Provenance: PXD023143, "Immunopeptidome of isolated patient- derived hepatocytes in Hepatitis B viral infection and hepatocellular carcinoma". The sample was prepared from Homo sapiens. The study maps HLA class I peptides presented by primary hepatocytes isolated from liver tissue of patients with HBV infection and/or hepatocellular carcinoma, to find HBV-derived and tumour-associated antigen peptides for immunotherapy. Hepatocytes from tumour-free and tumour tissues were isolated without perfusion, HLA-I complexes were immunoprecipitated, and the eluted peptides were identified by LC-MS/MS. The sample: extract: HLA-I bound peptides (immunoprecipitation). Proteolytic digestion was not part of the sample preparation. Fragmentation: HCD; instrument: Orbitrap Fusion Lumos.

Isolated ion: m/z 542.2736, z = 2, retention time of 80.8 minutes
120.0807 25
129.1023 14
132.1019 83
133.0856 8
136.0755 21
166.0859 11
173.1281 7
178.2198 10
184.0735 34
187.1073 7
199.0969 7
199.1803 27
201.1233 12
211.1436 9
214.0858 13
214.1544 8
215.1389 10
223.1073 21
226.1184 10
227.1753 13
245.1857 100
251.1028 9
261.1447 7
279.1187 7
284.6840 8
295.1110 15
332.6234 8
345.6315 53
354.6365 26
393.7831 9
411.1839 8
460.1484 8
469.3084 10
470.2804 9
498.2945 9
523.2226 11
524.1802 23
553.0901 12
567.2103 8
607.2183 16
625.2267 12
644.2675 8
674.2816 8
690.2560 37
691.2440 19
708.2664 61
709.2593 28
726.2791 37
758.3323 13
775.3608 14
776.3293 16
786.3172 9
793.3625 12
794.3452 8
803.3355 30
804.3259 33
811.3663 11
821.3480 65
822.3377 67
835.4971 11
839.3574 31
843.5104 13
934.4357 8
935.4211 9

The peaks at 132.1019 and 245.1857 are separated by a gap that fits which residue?
Taking the difference yields 113.0838, in agreement with leucine or isoleucine (L/I), residue mass 113.0841.

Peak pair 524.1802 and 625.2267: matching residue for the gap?
Delta = 101.0465; match: threonine (T) (residue mass 101.0477).

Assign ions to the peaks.
245.1857 = y(2); 132.1019 = y(1); 822.3377 = b(7)-NH3; 821.3480 = b(7)-H2O; 708.2664 = b(6)-H2O; 726.2791 = b(6); 839.3574 = b(7); 120.0807 = imm. F; 524.1802 = b(4); 607.2183 = b(5)-H2O; 295.1110 = b(2); 775.3608 = b(7)-CH4SO; 227.1753 = y(2)-H2O; 625.2267 = b(5); 811.3663 = a(7); 215.1389 = int(TL); 935.4211 = b(8)-NH3; 934.4357 = b(8)-H2O

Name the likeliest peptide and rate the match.
FM[+15.9949]DNTTLLI, very strong, 99%

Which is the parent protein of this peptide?
Serine/threonine-protein kinase Nek9 (NEK9, Q8TD19), residues 118 to 126.

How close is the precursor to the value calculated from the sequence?
m/z (calc) = 542.2732; error = +0.8 ppm.

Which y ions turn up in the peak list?
y1 and y2.

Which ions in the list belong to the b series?
b2, b4, b5, b6 and b7.